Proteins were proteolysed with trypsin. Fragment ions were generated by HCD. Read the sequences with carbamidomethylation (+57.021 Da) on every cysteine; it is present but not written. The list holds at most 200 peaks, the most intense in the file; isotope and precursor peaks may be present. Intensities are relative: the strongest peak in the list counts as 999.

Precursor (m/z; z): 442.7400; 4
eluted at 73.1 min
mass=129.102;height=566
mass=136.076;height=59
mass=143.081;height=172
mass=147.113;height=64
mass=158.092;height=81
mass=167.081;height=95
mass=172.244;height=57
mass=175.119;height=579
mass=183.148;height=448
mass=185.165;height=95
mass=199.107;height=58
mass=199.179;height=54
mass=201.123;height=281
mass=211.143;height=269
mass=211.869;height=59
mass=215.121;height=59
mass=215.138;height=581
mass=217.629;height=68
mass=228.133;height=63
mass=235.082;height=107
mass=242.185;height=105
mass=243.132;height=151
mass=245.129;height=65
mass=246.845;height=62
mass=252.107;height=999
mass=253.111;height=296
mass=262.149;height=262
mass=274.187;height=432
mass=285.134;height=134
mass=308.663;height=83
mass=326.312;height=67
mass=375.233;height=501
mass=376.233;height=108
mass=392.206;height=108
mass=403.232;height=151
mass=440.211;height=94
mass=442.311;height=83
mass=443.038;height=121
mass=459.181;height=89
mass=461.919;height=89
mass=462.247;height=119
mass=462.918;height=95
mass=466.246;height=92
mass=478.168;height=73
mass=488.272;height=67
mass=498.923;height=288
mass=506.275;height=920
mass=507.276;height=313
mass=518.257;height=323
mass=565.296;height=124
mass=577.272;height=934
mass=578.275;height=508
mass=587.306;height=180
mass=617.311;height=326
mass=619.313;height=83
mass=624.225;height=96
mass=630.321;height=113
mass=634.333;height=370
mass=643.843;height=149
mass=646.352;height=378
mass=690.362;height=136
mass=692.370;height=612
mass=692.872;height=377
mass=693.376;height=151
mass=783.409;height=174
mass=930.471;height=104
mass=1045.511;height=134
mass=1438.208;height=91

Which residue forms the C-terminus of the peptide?
Arginine [R].

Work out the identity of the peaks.
175.12	y1
274.19	y2
403.23	y3
518.26	y4
646.35	y5
783.41	y6
392.21	y6^2+
930.47	y7
1045.51	y8
587.31	y9^2+
643.84	y10^2+
692.37	y11^2+
461.92	y11^3+
143.08	b1
498.92	b12^3+
158.09	y1-17
692.87	y11^2+ M+1
693.38	y11^2+ M+2

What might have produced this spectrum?
[Carbamyl]-VIEPLKDFHKDEVR (prob. 99%)

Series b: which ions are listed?
b1 and b12.

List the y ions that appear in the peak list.
y1, y2, y3, y4, y5, y6, y7, y8, y9, y10 and y11.

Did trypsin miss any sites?
2 found, after K6 and K10.

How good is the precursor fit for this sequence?
Since the calculated m/z is 442.7402, the error works out to -0.4 ppm.